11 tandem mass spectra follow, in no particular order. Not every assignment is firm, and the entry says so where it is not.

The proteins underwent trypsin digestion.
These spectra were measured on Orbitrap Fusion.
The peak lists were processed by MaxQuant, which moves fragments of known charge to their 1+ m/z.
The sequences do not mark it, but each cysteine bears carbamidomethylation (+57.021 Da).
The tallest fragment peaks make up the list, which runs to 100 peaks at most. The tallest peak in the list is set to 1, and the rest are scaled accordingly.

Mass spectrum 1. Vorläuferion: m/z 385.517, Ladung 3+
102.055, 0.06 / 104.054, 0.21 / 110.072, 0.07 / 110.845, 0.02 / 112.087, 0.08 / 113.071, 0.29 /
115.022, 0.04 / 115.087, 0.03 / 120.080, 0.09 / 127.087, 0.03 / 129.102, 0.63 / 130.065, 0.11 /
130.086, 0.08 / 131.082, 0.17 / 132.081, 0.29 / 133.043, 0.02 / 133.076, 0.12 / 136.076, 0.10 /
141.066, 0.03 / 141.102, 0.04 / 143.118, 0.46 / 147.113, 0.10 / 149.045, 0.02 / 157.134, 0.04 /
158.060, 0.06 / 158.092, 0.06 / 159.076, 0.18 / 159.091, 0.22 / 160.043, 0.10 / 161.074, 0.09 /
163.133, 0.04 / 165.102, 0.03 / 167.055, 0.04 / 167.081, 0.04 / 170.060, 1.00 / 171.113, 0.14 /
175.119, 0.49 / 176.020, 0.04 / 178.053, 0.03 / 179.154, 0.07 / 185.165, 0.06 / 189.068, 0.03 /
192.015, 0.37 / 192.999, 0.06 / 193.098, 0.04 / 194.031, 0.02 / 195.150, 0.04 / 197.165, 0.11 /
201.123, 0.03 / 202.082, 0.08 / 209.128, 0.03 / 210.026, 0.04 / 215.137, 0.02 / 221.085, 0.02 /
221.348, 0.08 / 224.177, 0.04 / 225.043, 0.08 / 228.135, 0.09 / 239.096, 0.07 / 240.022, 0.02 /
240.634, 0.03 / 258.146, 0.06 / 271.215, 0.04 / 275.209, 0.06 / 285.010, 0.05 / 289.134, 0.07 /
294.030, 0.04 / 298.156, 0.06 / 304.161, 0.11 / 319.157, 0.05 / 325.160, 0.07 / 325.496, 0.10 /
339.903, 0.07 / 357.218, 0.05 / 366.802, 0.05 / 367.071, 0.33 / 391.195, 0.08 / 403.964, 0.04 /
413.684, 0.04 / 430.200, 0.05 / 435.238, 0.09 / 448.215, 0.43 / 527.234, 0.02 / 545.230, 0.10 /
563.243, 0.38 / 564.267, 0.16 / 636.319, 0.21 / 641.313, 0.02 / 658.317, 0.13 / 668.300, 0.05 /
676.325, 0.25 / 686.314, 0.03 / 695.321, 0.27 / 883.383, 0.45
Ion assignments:
102.055 → imm E
104.054 → imm M
129.102 → y(1)-H2O+
130.086 → y(1)-NH3+
131.082 → a(2)+
133.043 → imm C(cam)
141.066 → b(2)-H2O+
147.113 → y(1)+
159.076 → b(2)+
275.209 → y(2)+
413.684 → y(6)++
435.238 → y(3)+
695.321 → y(5)+
883.383 → y(7)+
Match: TGLGMMECKK
Match probability: 0.99
Not ruled out: none
Theoretical neutral mass: 1153.5294 Da
Observed mass: 1153.529 Da

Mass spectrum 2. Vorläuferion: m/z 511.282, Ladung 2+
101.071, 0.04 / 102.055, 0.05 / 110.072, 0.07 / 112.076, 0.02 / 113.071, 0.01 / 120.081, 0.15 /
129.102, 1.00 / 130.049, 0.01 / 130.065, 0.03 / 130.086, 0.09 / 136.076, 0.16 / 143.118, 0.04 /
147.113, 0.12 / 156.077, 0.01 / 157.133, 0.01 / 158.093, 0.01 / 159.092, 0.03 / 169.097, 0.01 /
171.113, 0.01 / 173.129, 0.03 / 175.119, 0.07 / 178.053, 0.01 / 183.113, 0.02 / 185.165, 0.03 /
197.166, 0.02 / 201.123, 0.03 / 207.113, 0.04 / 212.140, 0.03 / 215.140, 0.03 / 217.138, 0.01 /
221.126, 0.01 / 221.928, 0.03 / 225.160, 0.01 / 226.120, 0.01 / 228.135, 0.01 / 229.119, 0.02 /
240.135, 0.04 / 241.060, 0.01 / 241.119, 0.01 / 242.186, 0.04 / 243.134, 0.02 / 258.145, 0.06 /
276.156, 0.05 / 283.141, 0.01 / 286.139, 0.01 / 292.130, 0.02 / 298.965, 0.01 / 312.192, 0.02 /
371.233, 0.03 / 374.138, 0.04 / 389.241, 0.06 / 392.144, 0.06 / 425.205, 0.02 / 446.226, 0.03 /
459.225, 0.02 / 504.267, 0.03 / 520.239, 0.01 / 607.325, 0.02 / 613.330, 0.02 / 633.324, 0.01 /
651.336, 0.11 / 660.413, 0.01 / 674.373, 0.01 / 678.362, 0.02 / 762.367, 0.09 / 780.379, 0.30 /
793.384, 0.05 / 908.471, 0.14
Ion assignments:
102.055 → imm E
120.081 → imm F
129.102 → y(1)-H2O+
130.086 → y(1)-NH3+
147.113 → y(1)+
225.160 → b(2)-NH3+
242.186 → b(2)+
258.145 → y(2)-H2O+
276.156 → y(2)+
371.233 → b(3)+
374.138 → int EFD-H2O
389.241 → y(3)+
392.144 → int EFD
446.226 → y(7)-NH3++
504.267 → y(4)+
520.239 → int KEFD
633.324 → b(5)+
651.336 → y(5)+
762.367 → y(6)-H2O+
780.379 → y(6)+
908.471 → y(7)+
Match: LKEFDLEK
Match probability: 0.99
Not ruled out: none
Theoretical neutral mass: 1020.5492 Da
Observed mass: 1020.549 Da

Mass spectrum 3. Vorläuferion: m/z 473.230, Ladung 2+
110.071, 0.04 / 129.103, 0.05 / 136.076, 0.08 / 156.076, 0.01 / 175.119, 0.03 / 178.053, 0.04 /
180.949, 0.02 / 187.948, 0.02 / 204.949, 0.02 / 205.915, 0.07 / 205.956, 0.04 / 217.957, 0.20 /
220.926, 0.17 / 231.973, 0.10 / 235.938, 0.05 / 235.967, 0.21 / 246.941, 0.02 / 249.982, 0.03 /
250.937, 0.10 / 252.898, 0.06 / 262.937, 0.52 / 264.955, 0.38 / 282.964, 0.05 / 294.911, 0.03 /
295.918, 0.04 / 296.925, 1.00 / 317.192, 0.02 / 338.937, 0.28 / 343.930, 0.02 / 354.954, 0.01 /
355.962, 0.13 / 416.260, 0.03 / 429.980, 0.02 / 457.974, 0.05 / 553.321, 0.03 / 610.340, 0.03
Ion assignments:
110.071 → imm H
136.076 → imm Y
175.119 → y(1)+
317.192 → y(3)+
416.260 → y(4)+
553.321 → y(5)+
610.340 → y(6)+
Match: DGYGHVAAR
Match probability: 0.90
Not ruled out: none
Theoretical neutral mass: 944.4464 Da
Observed mass: 944.445 Da

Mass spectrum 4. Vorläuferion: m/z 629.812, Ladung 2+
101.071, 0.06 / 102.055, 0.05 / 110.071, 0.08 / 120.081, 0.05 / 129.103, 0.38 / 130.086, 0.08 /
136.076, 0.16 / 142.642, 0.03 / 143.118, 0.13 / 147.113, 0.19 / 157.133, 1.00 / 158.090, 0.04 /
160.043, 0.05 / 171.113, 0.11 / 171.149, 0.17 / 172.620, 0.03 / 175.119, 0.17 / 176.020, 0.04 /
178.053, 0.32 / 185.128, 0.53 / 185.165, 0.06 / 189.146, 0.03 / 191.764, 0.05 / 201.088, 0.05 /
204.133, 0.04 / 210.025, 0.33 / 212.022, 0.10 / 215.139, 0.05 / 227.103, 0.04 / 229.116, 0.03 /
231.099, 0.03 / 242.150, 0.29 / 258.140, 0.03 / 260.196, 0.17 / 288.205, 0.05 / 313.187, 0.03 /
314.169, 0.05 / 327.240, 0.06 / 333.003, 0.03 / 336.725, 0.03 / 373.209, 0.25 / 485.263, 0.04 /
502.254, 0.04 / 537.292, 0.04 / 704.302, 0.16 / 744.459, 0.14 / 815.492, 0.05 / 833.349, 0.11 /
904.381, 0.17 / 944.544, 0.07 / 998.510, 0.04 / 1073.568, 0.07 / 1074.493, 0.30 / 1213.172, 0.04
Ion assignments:
102.055 → imm E
129.103 → y(1)-H2O+
130.086 → y(1)-NH3+
143.118 → int IG-CO
147.113 → y(1)+
157.133 → a(2)+
171.113 → int IG
185.128 → b(2)+
201.088 → int AE
227.103 → int EP
242.150 → b(3)+
314.169 → int LAE
373.209 → y(3)+
502.254 → y(4)+
704.302 → y(6)+
833.349 → y(7)+
904.381 → y(8)+
1074.493 → y(10)+
Match: AIGLAESDEPEK
Match probability: 0.99
Not ruled out: none
Theoretical neutral mass: 1257.6089 Da
Observed mass: 1257.609 Da

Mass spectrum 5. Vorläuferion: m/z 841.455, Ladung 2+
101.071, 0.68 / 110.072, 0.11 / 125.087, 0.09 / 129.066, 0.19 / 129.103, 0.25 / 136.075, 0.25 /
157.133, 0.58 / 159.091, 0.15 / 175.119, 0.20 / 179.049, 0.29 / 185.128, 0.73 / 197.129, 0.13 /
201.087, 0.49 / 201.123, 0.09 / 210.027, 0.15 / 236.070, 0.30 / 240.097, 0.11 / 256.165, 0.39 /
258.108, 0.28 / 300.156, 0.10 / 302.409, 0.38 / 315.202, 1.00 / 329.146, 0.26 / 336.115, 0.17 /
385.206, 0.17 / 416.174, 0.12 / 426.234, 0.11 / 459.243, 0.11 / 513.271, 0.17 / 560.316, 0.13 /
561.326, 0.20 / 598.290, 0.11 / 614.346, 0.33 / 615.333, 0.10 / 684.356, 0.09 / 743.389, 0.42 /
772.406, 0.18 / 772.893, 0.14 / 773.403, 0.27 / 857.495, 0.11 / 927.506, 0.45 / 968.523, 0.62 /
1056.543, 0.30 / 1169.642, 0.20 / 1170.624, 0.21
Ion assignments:
101.071 → imm Q
129.103 → y(1)-H2O+
157.133 → a(2)+
185.128 → b(2)+
201.087 → int AE
201.123 → y(2)-NH3+
240.097 → int EQ-H2O
256.165 → b(3)+
258.108 → int EQ
300.156 → int LEG
315.202 → y(3)+
329.146 → int AEQ
385.206 → b(4)+
426.234 → y(4)-H2O+
513.271 → b(5)+
614.346 → y(6)+
743.389 → y(7)+
927.506 → y(9)+
1056.543 → y(10)+
1169.642 → y(11)+
Match: ALAEQLEALEGLEPAK
Match probability: 0.99
Not ruled out: none
Theoretical neutral mass: 1680.8934 Da
Observed mass: 1680.895 Da

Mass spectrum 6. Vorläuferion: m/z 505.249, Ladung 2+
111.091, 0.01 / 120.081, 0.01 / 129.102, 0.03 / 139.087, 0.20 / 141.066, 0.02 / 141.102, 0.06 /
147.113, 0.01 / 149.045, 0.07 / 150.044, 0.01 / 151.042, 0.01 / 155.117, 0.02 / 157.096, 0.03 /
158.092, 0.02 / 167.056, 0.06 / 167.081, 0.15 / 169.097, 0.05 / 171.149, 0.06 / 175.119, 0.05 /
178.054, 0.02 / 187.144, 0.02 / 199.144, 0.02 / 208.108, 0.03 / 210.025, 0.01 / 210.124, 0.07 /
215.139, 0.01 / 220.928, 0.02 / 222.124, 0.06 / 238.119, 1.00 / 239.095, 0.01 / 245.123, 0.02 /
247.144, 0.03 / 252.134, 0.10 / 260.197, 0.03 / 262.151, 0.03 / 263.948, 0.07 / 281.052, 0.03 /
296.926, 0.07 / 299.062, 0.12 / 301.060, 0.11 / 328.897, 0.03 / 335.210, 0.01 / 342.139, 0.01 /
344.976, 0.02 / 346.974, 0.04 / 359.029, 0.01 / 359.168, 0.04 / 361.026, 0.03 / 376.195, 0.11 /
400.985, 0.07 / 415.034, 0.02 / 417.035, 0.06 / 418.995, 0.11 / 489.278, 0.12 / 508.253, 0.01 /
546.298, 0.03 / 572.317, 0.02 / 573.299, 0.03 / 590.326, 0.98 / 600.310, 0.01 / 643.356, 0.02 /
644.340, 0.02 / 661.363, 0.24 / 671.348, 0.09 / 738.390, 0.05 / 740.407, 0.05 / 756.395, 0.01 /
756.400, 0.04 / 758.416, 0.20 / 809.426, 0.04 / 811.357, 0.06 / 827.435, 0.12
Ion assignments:
120.081 → imm F
158.092 → y(1)-NH3+
171.149 → a(2)+
175.119 → y(1)+
199.144 → b(2)+
508.253 → y(4)+
811.357 → y(7)+
Match: VVTSDFEGR
Match probability: 0.85
Not ruled out: none
Theoretical neutral mass: 1008.4876 Da
Observed mass: 1008.483 Da

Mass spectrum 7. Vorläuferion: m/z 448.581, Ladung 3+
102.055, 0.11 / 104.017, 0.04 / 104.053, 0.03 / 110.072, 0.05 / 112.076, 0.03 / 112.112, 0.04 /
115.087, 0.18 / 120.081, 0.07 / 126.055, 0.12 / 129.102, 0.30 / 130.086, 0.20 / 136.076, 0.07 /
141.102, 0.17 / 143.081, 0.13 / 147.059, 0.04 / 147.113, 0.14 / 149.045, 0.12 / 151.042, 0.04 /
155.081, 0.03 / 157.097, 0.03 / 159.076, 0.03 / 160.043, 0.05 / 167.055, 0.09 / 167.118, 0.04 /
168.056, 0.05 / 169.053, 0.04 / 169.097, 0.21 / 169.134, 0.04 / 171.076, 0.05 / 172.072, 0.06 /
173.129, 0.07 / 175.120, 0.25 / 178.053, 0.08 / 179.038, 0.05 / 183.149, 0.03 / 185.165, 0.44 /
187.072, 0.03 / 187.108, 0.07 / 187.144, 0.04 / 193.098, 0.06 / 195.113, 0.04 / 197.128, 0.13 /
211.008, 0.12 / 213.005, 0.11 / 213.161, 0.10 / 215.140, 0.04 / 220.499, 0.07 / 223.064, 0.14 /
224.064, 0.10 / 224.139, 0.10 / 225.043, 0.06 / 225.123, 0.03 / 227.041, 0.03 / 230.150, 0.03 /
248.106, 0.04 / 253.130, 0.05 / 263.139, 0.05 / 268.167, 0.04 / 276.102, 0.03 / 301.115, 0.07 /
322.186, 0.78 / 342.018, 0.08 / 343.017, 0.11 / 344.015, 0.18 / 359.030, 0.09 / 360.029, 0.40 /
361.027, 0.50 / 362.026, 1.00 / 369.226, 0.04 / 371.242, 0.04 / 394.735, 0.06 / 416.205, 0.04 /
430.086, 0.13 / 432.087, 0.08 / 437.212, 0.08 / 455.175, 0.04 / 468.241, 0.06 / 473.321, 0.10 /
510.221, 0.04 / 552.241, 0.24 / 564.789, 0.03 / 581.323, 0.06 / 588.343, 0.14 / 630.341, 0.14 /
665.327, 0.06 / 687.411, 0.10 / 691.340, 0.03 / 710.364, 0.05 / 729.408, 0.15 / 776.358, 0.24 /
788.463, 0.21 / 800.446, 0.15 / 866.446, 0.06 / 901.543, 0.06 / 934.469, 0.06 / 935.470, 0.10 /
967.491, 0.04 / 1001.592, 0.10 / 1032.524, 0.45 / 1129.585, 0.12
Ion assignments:
102.055 → imm E
115.087 → a(2)+
143.081 → b(2)+
175.120 → y(1)+
394.735 → y(7)++
473.321 → y(4)+
588.343 → y(5)+
687.411 → y(6)+
788.463 → y(7)+
901.543 → y(8)+
Match: AANGEITVDGLKR
Match probability: 0.90
Not ruled out: none
Theoretical neutral mass: 1342.7205 Da
Observed mass: 1342.721 Da

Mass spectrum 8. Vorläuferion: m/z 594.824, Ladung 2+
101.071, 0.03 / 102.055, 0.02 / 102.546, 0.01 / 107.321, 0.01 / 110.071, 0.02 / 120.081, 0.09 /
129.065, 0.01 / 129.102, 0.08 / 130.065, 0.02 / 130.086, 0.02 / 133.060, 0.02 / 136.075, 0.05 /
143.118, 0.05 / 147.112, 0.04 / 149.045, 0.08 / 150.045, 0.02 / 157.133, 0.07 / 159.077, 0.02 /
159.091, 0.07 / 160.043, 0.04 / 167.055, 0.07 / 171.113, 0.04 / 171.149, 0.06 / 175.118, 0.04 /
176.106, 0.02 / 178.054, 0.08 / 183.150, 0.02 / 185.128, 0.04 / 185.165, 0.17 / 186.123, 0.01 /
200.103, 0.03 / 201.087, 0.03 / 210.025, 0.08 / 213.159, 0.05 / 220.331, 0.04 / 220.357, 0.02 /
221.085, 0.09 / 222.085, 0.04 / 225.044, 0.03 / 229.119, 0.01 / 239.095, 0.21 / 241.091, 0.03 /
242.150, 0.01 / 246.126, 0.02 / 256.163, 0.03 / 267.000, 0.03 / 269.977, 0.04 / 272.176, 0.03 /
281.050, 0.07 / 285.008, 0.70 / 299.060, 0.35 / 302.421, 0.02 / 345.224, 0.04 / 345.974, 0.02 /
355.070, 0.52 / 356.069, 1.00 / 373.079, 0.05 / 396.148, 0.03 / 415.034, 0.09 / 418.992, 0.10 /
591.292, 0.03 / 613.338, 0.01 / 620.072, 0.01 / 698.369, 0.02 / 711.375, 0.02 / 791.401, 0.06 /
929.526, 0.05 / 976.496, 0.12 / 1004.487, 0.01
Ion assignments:
101.071 → imm Q
175.118 → y(1)+
185.165 → a(2)+
213.159 → b(2)+
345.224 → y(3)+
591.292 → y(5)+
711.375 → b(7)-H2O+
791.401 → y(7)+
976.496 → y(9)+
Match: LVGQSLMDIGR
Match probability: 0.90
Not ruled out: none
Theoretical neutral mass: 1187.6332 Da
Observed mass: 1187.633 Da

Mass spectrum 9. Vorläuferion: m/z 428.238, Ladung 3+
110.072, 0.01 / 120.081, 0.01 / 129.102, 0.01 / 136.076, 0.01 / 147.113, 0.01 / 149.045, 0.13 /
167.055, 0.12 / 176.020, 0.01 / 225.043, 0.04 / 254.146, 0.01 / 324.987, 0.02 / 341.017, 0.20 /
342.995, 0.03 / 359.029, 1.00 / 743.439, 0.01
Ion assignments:
110.072 → imm H
129.102 → y(1)-H2O+
147.113 → y(1)+
Match: EDVVTHLGTIAK
Match probability: 0.60
Not ruled out: none
Observed mass: 1281.692 Da

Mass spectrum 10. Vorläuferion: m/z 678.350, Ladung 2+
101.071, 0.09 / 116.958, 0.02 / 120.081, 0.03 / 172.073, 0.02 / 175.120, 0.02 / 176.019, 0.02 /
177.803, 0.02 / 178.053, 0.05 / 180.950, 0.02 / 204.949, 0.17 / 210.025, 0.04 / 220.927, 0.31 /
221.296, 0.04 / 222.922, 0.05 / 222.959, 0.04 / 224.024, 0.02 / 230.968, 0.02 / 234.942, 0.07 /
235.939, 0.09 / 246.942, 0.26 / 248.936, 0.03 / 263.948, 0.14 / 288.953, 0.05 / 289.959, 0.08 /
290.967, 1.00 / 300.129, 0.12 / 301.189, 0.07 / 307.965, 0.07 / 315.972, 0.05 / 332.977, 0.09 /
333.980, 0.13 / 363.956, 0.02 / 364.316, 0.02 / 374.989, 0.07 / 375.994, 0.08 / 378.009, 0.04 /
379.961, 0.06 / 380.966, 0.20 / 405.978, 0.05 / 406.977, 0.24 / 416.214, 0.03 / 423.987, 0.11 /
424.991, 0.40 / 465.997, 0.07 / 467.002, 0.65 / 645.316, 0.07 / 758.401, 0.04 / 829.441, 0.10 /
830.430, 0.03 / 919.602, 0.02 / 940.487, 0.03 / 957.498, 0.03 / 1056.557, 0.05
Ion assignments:
101.071 → imm Q
172.073 → b(2)+
300.129 → b(3)+
301.189 → y(3)+
416.214 → y(4)+
645.316 → y(6)+
758.401 → y(7)+
829.441 → y(8)+
940.487 → b(9)+
957.498 → y(9)+
1056.557 → y(10)+
Match: NGQVQAITQDGPK
Match probability: 0.90
Not ruled out: none
Theoretical neutral mass: 1354.6841 Da
Observed mass: 1354.685 Da

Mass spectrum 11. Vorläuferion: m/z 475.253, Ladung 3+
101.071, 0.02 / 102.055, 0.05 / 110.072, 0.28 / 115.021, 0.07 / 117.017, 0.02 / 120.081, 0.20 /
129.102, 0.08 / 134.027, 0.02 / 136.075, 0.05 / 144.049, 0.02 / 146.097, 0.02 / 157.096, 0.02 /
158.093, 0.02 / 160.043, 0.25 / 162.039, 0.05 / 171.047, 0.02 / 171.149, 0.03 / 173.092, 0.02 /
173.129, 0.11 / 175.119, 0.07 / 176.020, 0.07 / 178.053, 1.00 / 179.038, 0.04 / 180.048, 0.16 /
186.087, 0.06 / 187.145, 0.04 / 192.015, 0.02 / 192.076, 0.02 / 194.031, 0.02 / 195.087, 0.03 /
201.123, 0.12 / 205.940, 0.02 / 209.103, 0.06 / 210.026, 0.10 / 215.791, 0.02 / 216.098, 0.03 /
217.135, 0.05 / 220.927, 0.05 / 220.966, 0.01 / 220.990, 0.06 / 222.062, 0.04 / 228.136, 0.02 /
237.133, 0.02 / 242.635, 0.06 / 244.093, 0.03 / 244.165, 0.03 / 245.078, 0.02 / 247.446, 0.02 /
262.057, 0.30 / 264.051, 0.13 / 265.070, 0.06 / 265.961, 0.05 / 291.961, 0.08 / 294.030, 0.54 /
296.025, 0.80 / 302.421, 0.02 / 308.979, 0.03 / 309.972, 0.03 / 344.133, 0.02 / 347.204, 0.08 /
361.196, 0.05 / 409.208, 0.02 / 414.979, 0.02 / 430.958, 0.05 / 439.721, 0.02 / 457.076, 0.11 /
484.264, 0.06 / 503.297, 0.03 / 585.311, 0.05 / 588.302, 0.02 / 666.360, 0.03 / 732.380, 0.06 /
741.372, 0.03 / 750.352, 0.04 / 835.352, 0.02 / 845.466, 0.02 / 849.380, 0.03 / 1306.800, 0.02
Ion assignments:
102.055 → imm E
110.072 → imm H
120.081 → imm F
158.093 → y(1)-NH3+
171.149 → a(2)+
175.119 → y(1)+
242.635 → y(4)++
347.204 → y(3)+
409.208 → y(11)+++
484.264 → y(4)+
585.311 → y(5)+
732.380 → y(6)+
845.466 → y(7)+
Match: VVHGGELFTHATR
Match probability: 0.90
Not ruled out: none
Theoretical neutral mass: 1422.7368 Da
Observed mass: 1422.737 Da